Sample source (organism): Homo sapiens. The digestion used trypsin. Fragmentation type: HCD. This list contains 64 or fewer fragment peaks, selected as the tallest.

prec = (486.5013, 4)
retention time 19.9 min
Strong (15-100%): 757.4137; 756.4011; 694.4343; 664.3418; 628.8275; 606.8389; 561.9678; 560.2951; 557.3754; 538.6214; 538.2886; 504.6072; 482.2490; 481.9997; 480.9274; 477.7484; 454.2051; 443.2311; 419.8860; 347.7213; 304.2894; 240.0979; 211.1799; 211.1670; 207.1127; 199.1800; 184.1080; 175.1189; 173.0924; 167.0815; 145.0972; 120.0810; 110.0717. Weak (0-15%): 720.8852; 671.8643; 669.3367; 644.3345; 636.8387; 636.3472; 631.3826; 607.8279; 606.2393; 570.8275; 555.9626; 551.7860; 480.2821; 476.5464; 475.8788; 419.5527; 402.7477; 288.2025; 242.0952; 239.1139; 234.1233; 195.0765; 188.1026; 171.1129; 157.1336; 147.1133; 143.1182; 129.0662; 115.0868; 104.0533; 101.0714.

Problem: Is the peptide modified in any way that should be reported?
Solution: Modified: yes (carbamidomethylation on C9).

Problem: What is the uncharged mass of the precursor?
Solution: (m/z − 1.00728) × 4 = 1941.976 Da.

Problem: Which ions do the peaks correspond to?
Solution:
* 482.00 = prec-H2O^4
* 482.25 = prec-NH3^4
* 110.07 = immonium H
* 557.38 = y5
* 664.34 = y11^2
* 561.97 = y15^3
* 560.30 = y9^2
* 628.83 = y10^2
* 756.40 = y13^2
* 504.61 = y13^3
* 538.62 = y14^3 isotope
* 443.23 = y11^3
* 175.12 = y1
* 480.93 = y12^3
* 538.29 = y14^3
* 694.43 = y6
* 173.09 = internal-AT
* 145.10 = internal-AT-CO
* 347.72 = y6^2
* 720.89 = y12^2
* 104.05 = immonium M
* 101.07 = a1
* 551.79 = y9-NH3^2
* 669.34 = b7-H2O
* 171.11 = internal-GL
* 419.55 = y10^3
* 288.20 = y2
* 242.10 = b2-H2O
* 143.12 = internal-GL-CO
* 480.28 = y8^2

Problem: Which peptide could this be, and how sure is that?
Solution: QMATALAHC[Carbamidomethyl]HQHGLVLR [99%]